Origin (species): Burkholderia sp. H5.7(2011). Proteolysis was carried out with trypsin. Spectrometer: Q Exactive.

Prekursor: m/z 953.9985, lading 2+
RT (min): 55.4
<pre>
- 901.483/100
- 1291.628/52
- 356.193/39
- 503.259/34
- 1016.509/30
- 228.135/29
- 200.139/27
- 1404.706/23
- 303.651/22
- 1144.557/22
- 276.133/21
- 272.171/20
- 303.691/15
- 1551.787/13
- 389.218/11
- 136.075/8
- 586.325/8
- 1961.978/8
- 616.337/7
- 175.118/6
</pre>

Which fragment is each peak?
901.483 y8
1291.628 y11
356.193 b3
503.259 b4
1016.509 y9
228.135 b2
200.139 a2
1404.706 y12
1144.557 y10
276.133 int QF
272.171 y2
1551.787 y13
389.218 int IQF
586.325 y5
616.337 b5
175.118 y1

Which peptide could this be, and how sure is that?
- NIQFIFQDPFASLNPR - confident, 99%

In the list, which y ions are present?
y1, y2, y5, y8, y9, y10, y11, y12 and y13.

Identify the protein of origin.
Glutathione import ATP-binding protein GsiA (DPR02_25465, A0AAQ0FDW5, Burkholderia cepacia), residues 423 to 438 (not unique: other genes encoding it, 22).